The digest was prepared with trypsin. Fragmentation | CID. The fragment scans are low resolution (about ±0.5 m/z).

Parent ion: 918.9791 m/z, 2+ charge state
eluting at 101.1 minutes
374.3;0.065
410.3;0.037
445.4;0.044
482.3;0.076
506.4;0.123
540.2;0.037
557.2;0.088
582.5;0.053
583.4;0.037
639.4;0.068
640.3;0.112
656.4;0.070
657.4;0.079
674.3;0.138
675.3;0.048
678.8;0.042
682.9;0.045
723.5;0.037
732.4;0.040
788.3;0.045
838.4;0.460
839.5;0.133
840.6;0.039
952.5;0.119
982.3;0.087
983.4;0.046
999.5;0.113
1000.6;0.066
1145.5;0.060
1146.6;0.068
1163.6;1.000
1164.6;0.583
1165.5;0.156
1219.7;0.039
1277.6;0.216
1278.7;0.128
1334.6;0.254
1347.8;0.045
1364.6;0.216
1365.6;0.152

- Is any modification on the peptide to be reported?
  No modifications to list.

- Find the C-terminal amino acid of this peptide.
  It is lysine (K).

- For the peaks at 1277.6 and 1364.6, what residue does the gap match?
  They sit 87.0 apart, and that matches serine (S) (residue mass 87.0).

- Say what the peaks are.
  482.3 -> y4 | 640.3 -> y6 +GT | 838.4 -> y8 +PT | 952.5 -> y9 +N | 1163.6 -> y11 +PN | 582.5 -> y11++ | 1277.6 -> y12 +N | 639.4 -> y12++ | 1364.6 -> y13 +S | 682.9 -> y13++ | 732.4 -> y14++ +V | 374.3 -> b3 +LIF | 999.5 -> b9 | 1145.5 -> y11-H2O | 1146.6 -> y11-NH3 | 656.4 -> b6-H2O | 657.4 -> b6-NH3 | 445.4 -> a4 | 839.5 -> y8 13C | 1000.6 -> b9 13C | 1164.6 -> y11 13C | 1278.7 -> y12 13C | 1365.6 -> y13 13C

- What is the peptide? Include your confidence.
    LIFVSNPNNPTGTYATK: near certain, 99%

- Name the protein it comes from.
  Histidinol-phosphate aminotransferase (hisC, P60998, Bdellovibrio bacteriovorus), residues 159 to 175.